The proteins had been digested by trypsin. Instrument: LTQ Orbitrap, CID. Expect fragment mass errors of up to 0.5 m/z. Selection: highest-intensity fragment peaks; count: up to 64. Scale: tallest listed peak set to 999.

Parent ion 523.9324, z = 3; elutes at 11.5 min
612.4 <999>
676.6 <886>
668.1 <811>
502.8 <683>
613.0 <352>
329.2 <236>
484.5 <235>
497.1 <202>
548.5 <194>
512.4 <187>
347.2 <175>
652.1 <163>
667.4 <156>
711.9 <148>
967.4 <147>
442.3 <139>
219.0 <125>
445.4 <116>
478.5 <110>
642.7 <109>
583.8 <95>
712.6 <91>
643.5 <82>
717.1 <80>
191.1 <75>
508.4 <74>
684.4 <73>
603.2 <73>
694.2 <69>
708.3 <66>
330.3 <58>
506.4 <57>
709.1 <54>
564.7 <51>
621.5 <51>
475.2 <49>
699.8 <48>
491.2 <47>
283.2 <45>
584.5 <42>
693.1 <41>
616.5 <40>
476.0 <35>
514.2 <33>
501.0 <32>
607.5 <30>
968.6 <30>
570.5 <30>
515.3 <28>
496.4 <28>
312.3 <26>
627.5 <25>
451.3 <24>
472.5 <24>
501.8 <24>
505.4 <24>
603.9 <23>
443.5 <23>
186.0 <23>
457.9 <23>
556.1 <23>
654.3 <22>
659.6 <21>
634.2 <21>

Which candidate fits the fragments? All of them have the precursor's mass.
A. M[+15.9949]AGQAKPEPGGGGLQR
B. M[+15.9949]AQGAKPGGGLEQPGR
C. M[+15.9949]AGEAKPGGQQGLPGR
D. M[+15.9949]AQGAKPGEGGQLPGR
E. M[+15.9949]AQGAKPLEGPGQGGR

Which one? D, M[+15.9949]AQGAKPGEGGQLPGR. Matched b and y ions by option: 10 for A, 14 for B, 11 for C, 20 for D and 11 for E.

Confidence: confident
Ions assigned: a2 = 191.1, b2 = 219.0, y3 = 329.2, b3 = 347.2, y4 = 442.3, b5 = 475.2, y10++ = 484.5, y11++ = 548.5, y5 = 570.5, y12++ = 583.8, b6 = 603.2, y13++ = 612.4, b13++ = 621.5, y6 = 627.5, y7-NH3 or y14-H2O++ = 667.4, y14++ = 676.6, y7 = 684.4, y15++ = 711.9, y10 = 967.4